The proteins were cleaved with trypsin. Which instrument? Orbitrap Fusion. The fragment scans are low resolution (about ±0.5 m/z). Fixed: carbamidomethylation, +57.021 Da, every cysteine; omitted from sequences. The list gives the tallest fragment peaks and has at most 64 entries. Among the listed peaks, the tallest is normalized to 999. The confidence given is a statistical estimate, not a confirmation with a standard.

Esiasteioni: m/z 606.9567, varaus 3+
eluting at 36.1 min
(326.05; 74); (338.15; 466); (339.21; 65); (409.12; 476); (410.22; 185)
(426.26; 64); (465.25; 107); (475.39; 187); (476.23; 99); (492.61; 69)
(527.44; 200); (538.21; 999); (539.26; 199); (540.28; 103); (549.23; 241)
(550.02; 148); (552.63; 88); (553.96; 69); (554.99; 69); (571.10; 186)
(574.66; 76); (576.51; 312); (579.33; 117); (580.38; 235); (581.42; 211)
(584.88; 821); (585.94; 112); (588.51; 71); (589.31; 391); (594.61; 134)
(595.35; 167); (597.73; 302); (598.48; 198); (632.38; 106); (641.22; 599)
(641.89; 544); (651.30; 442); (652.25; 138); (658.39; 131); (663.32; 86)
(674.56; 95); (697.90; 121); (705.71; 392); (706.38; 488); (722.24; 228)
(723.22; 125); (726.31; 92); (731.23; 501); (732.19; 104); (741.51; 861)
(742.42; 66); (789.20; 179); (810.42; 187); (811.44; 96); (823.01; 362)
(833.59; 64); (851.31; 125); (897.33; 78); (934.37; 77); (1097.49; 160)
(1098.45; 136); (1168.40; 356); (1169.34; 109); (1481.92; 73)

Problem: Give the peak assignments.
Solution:
326.05: y5++
338.15: y2
409.12: y3
410.22: y3 iso1
426.26: y7++
538.21: y4
539.26: y4 iso1
549.23: b10++
584.88: b11++
632.38: b12-H2O++
641.22: b12++
651.30: y5
652.25: y5 iso1
663.32: b6
705.71: b13++
722.24: y6
723.22: y6 iso1
741.51: b14++
789.20: y14++
810.42: b7
811.44: b7 iso1
823.01: b15++
851.31: y7
897.33: b8
1097.49: b10
1098.45: b10 iso1
1168.40: b11
1169.34: b11 iso1

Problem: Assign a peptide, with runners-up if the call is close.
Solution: IEGFTDFSAEALEAYR, near certain

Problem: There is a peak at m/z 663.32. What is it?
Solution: That peak, m/z 663.32, is b6: the first 6 residues (IEGFTD), charge 1+.

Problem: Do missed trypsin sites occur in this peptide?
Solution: There are none.